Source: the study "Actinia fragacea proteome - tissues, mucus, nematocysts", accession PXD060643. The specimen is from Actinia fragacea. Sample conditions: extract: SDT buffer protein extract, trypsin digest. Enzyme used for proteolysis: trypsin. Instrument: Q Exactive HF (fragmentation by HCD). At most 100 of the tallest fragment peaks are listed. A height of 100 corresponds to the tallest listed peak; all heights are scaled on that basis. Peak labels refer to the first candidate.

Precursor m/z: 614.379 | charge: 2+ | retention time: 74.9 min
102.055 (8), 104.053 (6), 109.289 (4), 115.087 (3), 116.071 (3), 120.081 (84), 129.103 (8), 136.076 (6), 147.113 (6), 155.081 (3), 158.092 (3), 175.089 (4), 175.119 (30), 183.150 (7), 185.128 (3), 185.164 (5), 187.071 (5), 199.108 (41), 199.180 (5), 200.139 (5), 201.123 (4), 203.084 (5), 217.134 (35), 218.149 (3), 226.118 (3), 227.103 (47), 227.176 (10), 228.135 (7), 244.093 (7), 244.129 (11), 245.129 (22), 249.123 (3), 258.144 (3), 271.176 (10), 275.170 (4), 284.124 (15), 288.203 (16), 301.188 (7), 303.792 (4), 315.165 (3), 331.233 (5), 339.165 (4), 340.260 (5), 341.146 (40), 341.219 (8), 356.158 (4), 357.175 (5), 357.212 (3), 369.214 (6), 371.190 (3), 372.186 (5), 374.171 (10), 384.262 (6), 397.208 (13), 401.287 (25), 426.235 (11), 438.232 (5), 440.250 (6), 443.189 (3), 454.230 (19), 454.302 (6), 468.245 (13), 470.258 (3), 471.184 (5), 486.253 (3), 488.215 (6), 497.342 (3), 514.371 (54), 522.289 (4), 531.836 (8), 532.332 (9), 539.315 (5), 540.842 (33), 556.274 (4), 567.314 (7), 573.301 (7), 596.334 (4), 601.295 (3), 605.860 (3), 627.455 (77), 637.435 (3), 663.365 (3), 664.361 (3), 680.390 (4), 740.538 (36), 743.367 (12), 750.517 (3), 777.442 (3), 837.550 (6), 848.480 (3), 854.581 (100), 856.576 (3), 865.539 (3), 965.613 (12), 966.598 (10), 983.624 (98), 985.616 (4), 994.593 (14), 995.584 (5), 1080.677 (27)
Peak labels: {"175.12": "y1", "288.20": "y2", "401.29": "y3", "514.37": "y4", "627.46": "y5", "740.54": "y6", "854.58": "y7", "983.62": "y8", "1080.68": "y9", "540.84": "y9 2+", "245.13": "b2", "374.17": "b3", "488.22": "b4", "601.30": "b5", "158.09": "y1-NH3", "271.18": "y2-NH3", "384.26": "y3-NH3", "497.34": "y4-NH3", "837.55": "y7-NH3", "965.61": "y8-H2O", "966.60": "y8-NH3", "531.84": "y9-H2O 2+", "532.33": "y9-NH3 2+", "356.16": "b3-H2O", "471.18": "b4-NH3", "217.13": "a2", "573.30": "a5", "605.86": "parent-NH3 2+", "199.11": "int. PE-CO", "199.18": "int. LL-CO", "200.14": "int. NL-CO", "227.10": "int. PE", "227.18": "int. LL", "228.14": "int. NL", "244.09": "int. EN", "339.17": "int. ENL-H2O", "340.26": "int. LLL", "341.15": "int. PEN", "341.22": "int. NLL", "357.18": "int. ENL", "454.23": "int. PENL", "454.30": "int. NLLL", "470.26": "int. ENLL", "567.31": "int. PENLL", "102.06": "Imm-E", "120.08": "Imm-F"}
Top hit: FPENLLLLIR
ID confidence: almost certain
Modifications: none | Theoretical neutral mass: 1226.7387 Da | Bonds covered: 9 of 9 | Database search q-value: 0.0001 | Residues the ladder does not order: none